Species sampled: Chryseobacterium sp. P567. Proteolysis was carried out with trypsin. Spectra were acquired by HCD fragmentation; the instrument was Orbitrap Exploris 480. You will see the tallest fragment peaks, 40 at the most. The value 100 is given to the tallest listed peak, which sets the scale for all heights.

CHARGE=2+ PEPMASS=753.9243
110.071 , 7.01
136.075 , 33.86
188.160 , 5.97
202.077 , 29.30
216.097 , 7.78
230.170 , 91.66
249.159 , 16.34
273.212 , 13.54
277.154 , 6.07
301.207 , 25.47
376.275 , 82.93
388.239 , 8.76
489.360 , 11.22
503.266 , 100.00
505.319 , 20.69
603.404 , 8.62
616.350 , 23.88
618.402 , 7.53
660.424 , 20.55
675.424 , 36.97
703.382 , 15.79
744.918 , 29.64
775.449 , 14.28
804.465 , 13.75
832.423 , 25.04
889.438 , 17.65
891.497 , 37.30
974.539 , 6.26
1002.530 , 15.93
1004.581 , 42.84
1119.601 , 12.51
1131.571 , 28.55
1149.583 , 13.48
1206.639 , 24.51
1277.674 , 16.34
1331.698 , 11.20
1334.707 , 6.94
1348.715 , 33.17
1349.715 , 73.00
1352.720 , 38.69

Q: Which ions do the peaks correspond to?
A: y1 +K(+229.16) 376.275, y2 +E 505.319, y3 +L 618.402, y4 +G 675.424, y5 +E 804.465, y6 +S 891.497, y7 +I 1004.581, y8 +D 1119.601, y9 +S 1206.639, b1 +(+229.16)-A 301.207, b2 +S 388.239, b3 +D 503.266, b4 +I 616.350, b5 +S 703.382, b6 +E 832.423, b7 +G 889.438, b8 +L 1002.530, b9 +E 1131.571, a1 273.212, a8 974.539, prec-H2O^2+ 744.918, cleaved tag 230.170

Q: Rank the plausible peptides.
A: (+229.16)-ASDISEGLEK(+229.16) (99%)

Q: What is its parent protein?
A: Insulinase family protein (EU348_15440, A0A411DQ42, Chryseobacterium indologenes), residues 443 to 452; it is shared, with other genes numbering 2.

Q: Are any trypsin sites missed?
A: None.

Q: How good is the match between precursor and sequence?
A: The error is -0.2 ppm, given a calculated m/z of 753.9244.

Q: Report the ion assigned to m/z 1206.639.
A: m/z 1206.639 = y9; the last 9 residues (SDISEGLEK), charge 1+.